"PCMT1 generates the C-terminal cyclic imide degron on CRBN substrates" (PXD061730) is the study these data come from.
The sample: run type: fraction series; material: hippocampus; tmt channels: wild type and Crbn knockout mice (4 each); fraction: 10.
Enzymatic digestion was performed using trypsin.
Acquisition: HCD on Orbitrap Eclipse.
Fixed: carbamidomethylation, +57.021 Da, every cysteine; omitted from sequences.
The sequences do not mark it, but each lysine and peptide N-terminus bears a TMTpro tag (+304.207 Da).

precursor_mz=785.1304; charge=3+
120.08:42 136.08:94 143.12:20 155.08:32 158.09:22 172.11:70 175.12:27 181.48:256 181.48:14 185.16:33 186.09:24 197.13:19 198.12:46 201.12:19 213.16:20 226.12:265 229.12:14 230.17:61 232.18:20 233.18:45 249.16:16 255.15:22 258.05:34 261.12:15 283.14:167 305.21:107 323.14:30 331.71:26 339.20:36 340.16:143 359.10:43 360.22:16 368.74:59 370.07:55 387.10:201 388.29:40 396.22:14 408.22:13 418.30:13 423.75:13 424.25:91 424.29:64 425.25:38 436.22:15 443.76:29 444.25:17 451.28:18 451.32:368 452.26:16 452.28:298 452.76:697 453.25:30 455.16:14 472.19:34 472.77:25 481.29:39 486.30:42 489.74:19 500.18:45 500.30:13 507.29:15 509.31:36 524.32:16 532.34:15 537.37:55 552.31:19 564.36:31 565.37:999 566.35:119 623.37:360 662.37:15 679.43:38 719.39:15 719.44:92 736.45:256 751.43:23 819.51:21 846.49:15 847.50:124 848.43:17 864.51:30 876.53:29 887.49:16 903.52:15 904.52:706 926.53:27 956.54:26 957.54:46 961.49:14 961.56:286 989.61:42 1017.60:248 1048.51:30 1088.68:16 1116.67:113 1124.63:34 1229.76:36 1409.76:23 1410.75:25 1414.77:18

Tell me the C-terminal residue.
Lysine (K).

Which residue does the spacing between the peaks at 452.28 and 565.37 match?
Difference 113.09, in line with leucine or isoleucine (L/I) (residue mass 113.08).

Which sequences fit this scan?
- FLPGQGLVLYPQIGDK 99%

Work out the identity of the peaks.
imm F (120.08), imm Y (136.08), int PG (155.08), int GQ-CO (158.09), int LV-CO (185.16), int GQ (186.09), int PQ-CO (198.12), int LV (213.16), int PQ (226.12), int YP (261.12), int PGQ (283.14), tag ion (305.21), int PQI (339.20), int PGQG (340.16), int LPGQ (396.22), y5-H2O^2 (423.75), a1 (424.29), y1 (451.32), b1 (452.28), int PGQGL (453.25), y6-NH3^2 (472.77), y6^2 (481.29), a2 (537.37), int PGQGLV (552.31), b2 (565.37), y2 (566.35), y3 (623.37), b4 (719.44), y4 (736.45), a5 (819.51), b5 (847.50), y5 (864.51), a6 (876.53), b6-NH3 (887.49), b6 (904.52), y6 (961.56), a7 (989.61), b7 (1017.60), a8 (1088.68), b8 (1116.67), y7 (1124.63), b9 (1229.76)